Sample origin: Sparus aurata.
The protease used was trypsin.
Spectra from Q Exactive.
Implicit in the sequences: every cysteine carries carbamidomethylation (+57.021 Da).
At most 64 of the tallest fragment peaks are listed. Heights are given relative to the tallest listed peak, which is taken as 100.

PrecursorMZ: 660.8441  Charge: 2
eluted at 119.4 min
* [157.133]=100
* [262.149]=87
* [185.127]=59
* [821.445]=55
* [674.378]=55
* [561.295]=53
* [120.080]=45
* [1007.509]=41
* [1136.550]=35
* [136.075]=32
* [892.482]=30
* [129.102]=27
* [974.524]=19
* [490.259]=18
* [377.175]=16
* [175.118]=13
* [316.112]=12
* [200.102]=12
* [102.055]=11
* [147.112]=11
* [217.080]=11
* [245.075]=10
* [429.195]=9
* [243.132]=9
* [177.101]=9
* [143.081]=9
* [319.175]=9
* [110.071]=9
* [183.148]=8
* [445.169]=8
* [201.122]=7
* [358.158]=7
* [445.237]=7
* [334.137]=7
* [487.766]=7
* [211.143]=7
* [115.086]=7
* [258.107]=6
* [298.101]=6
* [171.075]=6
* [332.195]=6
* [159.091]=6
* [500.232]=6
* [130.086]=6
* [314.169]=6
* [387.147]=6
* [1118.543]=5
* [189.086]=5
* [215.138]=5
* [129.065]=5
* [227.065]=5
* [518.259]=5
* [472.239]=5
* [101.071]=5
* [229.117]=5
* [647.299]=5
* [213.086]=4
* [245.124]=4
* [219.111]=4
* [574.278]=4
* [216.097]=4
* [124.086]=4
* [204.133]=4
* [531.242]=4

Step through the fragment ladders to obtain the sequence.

Precursor: m/z 660.8441; charge: 2+; neutral mass: 1319.674 Da.

In the y series, reading runs from the C-terminus and begins at water plus a proton (19.018):
y1 175.118: +156.100 = R
y2 262.149: +87.031 = S
y3 377.175: +115.026 = D
y4 490.259: +113.084 = L/I
y5 561.295: +71.036 = A
y6 674.378: +113.083 = L/I
y7 821.445: +147.067 = F
y8 892.482: +71.037 = A
y9 1007.509: +115.027 = D
y10 1136.550: +129.041 = E
Spacing between the final y ion and MH+: 184.13 = a gap, perhaps A + L/I

Stepping through the b ions from the N-terminus, beginning from a proton (1.007):
b2 185.127: +184.120 = a gap, perhaps A + L/I
b3 314.169: +129.042 = E
b4 429.195: +115.026 = D
b5 500.232: +71.037 = A
b6 647.299: +147.067 = F

Partial sequence: <gap 184.120>EDAFLALDSR. Each L may be isoleucine.

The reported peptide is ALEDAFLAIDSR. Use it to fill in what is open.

Gap 184.120 -> AL (184.121)
The peptide's calculated mass is 1319.672 Da.

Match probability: 99%
Ion assignments: 157.133 a2; 262.149 y2; 185.127 b2; 821.445 y7; 674.378 y6; 561.295 y5; 120.080 imm(F); 1007.509 y9; 1136.550 y10; 892.482 y8; 490.259 y4; 377.175 y3; 175.118 y1; 316.112 internal-EDA; 102.055 imm(E); 217.080 internal-ED-CO; 245.075 internal-ED; 429.195 b4; 243.132 internal-LE; 201.122 internal-ID-CO; 358.158 internal-LED; 334.137 internal-DAF; 298.101 internal-EDA-H2O; 332.195 internal-AFL; 500.232 b5; 314.169 b3; 1118.543 y10-H2O; 215.138 internal-LE-CO; 227.065 internal-ED-H2O; 472.239 a5; 229.117 internal-ID; 647.299 b6; 245.124 y2-NH3; 219.111 internal-AF